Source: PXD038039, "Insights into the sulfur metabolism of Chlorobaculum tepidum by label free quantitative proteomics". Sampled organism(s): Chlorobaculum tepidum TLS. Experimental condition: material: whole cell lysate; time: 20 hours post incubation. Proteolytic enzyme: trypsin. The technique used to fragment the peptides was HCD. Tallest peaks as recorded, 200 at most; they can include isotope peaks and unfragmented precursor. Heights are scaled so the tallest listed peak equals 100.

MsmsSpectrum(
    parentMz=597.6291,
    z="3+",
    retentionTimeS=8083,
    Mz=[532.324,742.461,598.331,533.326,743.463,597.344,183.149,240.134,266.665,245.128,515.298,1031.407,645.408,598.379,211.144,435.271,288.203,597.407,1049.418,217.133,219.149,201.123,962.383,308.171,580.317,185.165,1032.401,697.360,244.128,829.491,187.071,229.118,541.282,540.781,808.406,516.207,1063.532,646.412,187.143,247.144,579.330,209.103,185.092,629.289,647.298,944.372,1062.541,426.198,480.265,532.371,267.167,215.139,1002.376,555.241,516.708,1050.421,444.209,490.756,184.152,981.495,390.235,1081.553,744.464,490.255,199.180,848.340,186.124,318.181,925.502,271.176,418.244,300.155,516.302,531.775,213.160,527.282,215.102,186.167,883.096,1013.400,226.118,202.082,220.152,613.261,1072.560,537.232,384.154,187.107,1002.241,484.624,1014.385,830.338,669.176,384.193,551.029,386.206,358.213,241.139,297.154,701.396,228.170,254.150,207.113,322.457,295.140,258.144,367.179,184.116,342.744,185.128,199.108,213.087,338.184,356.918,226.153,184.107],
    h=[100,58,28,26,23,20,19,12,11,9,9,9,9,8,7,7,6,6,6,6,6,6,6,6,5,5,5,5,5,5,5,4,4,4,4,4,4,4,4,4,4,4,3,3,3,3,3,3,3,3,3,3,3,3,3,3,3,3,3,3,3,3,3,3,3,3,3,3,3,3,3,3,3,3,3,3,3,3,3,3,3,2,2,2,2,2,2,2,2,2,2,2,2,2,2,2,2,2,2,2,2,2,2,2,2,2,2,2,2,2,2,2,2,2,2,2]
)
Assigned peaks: PI-CO internal 183.149, PI-CO internal isotope 184.152, SP internal 185.092, KG internal 186.124, GE internal 187.071, NS internal 202.082, PI internal 211.144, PF-CO internal 217.133, b2-H2O+ 240.134, b2-H2O+ isotope 241.139, PF internal 245.128, b2+ 258.144, y4++ 266.665, y4++ isotope 267.167, y2-NH3+ 271.176, y2+ 288.203, b3-H2O+ 297.154, IPF internal 358.213, y3-NH3+ 418.244, b4-H2O+ 426.198, y3+ 435.271, b4+ 444.209, y4-NH3+ 515.298, b9-H2O++ 516.207, y4-NH3+ isotope 516.302, b9-H2O++ isotope 516.708, y4+ 532.324, y4+ isotope 533.326, b5-H2O+ 555.241, y5+ 645.408, y5+ isotope 646.412, y6+ 742.461, y6+ isotope 743.463, y6+ 2nd isotope 744.464, y7+ 829.491, b7-H2O+ 830.338, b7+ 848.340, b8-H2O+ 944.372, b8+ 962.383, b9-H2O+ 1031.407, b9-H2O+ isotope 1032.401, b9+ 1049.418, b9+ isotope 1050.421
Putative IDs:
1. EKGEEGW[+31.9898]NSPIPFLR, 0.90
Modified residues: dioxidation on W7 | Chemical formula: C80H119N21O26 | Calculated monoisotopic mass: 1789.8635 Da | Residues the ladder does not order: E1-K2, G3-E4, E5-W7, L14-R15